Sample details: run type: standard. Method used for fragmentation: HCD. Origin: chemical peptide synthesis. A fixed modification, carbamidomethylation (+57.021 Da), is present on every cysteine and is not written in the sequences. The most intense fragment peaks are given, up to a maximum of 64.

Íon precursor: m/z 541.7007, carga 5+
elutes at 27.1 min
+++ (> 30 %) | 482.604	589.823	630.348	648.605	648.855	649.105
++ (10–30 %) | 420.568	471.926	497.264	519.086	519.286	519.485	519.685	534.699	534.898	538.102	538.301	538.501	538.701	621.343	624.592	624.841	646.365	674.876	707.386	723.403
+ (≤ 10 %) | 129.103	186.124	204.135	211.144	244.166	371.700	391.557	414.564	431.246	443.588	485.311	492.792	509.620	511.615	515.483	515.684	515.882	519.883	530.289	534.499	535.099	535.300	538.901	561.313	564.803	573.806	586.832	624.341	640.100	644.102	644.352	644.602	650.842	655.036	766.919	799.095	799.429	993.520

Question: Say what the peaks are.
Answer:
129.103	y1-H2O
186.124	internal-GK
211.144	b2
244.166	y2
371.700	y6^2
391.557	b11^3
420.568	b12^3
431.246	y12^3
471.926	b14^3
482.604	y14^3
485.311	y4
492.792	b9^2
497.264	y9^2
509.620	b15^3
511.615	y15^3
519.086	y25^5
519.286	y25^5 isotope
519.485	y25^5 2nd isotope
519.685	y25^5 3rd isotope
538.102	parent-H2O^5
538.301	parent-NH3^5
538.501	parent-NH3^5 isotope
538.701	parent-NH3^5 2nd isotope
538.901	parent-NH3^5 3rd isotope
561.313	y10^2
586.832	b11^2
589.823	y11^2
621.343	b12-H2O^2
630.348	b12^2
646.365	y12^2
655.036	b20^3
674.876	y13^2
707.386	b14^2
723.403	y14^2
766.919	y15^2
799.095	y23^3
799.429	y23^3 isotope
993.520	y9

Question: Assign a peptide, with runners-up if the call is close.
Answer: IPVNAVRPHTSSPGLGKPPGPCLQPK - confident, 99%